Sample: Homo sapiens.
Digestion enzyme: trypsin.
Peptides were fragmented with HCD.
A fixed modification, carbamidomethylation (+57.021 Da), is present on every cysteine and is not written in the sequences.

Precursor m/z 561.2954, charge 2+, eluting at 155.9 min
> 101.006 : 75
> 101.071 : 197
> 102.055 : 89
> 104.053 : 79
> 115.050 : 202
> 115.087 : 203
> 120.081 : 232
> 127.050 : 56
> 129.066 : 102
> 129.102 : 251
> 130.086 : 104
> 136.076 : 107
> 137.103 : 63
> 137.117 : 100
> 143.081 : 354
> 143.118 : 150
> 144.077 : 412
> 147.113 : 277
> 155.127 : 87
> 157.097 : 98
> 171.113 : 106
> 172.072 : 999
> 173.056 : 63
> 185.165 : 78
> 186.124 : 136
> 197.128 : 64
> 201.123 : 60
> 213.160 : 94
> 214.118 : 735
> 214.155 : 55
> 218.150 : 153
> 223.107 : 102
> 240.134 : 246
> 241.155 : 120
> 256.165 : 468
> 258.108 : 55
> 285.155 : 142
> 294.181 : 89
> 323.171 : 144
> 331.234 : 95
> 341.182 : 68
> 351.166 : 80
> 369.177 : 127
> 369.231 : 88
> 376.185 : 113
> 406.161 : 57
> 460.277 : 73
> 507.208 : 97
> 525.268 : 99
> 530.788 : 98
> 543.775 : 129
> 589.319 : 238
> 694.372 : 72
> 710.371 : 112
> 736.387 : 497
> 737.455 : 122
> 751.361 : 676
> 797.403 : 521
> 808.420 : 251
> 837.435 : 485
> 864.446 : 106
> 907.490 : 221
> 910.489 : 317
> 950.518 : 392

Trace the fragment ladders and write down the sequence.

Precursor m/z = 561.2954, charge = 2+, neutral mass = 1120.576 Da.

Reading from the C-terminal end, the y series starts at water plus a proton (19.018):
y1 147.113: +128.095 = K
y2 218.150: +71.037 = A
y3 331.234: +113.084 = L/I
y4 460.277: +129.043 = E
y5 589.319: +129.042 = E
y6 736.387: +147.068 = F
y7 837.435: +101.048 = T
y8 950.518: +113.083 = L/I
What is left from the last y ion to MH+: 171.07 = a mass that would fit G + N

b ladder, starting at 1.007 for a proton, read from the N-terminus:
b? 172.072: +171.065 = a mass that would fit G + N
b? 285.155: +113.083 = L/I

That gives (171.065 Da)LTFEELAK; these steps do not settle the rest. Each L may be isoleucine.

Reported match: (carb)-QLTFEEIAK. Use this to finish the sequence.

171.065 = (carb)-Q (calculated 171.064)
Calculated mass 1120.576 Da; observed 1120.576 Da.

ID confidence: 99%
Peak annotations: 147.113 y1+ | 218.150 y2+ | 331.234 y3+ | 460.277 y4+ | 589.319 y5+ | 736.387 y6+ | 837.435 y7+ | 950.518 y8+ | 172.072 b1+ | 285.155 b2+ | 129.102 y1-H2O+ | 130.086 y1-NH3+ | 201.123 y2-NH3+ | 369.177 b3-NH3+ | 144.077 a1+ | 406.161 internal FEE | 507.208 internal TFEE | 101.071 Imm-Q | 102.055 Imm-E | 120.081 Imm-F